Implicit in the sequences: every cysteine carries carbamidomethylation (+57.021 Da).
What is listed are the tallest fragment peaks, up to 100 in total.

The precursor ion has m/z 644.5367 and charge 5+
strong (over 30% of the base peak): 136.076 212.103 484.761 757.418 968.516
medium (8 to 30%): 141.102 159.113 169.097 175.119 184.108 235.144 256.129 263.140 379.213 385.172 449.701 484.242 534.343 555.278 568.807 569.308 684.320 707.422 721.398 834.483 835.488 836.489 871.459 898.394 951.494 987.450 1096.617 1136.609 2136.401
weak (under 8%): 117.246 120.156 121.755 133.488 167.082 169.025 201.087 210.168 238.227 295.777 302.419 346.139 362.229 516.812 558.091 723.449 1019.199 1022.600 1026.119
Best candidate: APSAEVEMTAYVILAHVTAQPAPNPEDLKR, 90%
PTMs: none
Formula: C142H228N38O45S
Calculated monoisotopic mass: 3217.6441 Da
Error: +0.9 ppm
Explained intensity: 69%
Bond coverage: 10 of 29
Source protein: Alpha-2-macroglobulin (A2M, Q7SIH1)
Taxon: Bos taurus
Observed mass: 3217.647 Da
Peaks accounted for: 175.119 -> y1; 757.418 -> y6; 379.213 -> y6++; 871.459 -> y7; 968.516 -> y8; 484.761 -> y8++; 1136.609 -> y10; 568.807 -> y10++; 169.097 -> b2; 256.129 -> b3; 555.278 -> b6; 684.320 -> b7; 987.450 -> b10; 951.494 -> y8-NH3; 898.394 -> b9-H2O; 141.102 -> a2; 184.108 -> internal PN-CO; 201.087 -> internal AE; 212.103 -> internal PN; 235.144 -> internal YV-CO; 263.140 -> internal YV; 385.172 -> internal PSAE; 484.242 -> internal PSAEV; 136.076 -> Y immonium; 569.308 -> y10++ isotope

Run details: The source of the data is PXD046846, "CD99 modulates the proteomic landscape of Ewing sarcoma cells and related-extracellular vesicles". The sample was taken from Homo sapiens. Proteolytic enzyme: trypsin. Recorded on Q Exactive.